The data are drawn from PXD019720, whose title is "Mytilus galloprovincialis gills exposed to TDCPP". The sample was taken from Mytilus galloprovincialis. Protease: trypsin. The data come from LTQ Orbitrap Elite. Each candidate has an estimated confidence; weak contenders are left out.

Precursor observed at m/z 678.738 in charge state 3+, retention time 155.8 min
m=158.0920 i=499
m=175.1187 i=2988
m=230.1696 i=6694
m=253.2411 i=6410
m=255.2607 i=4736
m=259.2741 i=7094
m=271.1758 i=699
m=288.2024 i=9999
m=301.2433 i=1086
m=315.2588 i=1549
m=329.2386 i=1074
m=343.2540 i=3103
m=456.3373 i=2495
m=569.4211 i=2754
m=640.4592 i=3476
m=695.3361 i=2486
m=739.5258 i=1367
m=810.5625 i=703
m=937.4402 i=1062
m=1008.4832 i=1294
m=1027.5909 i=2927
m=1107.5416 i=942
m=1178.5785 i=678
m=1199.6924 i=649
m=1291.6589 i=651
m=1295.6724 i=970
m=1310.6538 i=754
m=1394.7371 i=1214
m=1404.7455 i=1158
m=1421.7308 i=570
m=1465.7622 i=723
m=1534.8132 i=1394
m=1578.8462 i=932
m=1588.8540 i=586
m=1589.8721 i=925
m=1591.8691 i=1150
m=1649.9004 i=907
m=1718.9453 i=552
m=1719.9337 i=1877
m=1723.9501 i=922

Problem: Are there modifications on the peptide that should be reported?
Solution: Yes, it has a TMT 6/10/11-plex tag on the N-terminus and a TMT 6/10/11-plex tag on K8.

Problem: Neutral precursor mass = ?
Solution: Mass (neutral) 2033.192 Da, computed as (m/z − 1.00728) × 3.

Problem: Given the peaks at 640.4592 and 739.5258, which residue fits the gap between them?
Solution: The interval measures 99.0666 and matches valine (V), residue mass 99.0684.

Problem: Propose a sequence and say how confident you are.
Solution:
1) (tmt)-LLLAVAGK(tmt)DYEDIR 99%

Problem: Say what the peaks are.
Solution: 158.0920 y1-NH3, 175.1187 y1, 230.1696 intact tag, 271.1758 y2-NH3, 288.2024 y2, 315.2588 a1, 343.2540 b1, 456.3373 b2, 569.4211 b3, 640.4592 b4, 695.3361 y5, 739.5258 b5, 810.5625 b6, 1295.6724 y9, 1394.7371 y10

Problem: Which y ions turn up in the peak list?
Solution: y1, y2, y5, y9 and y10.

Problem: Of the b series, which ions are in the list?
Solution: b1, b2, b3, b4, b5 and b6.

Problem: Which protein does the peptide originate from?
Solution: Prostaglandin-H2 D-isomerase / glutathione transferase (MGAL_10B007051, A0A8B6CQI6), residues 20 to 33.

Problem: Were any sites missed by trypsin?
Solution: Yes, 1; the enzyme did not cut after K8.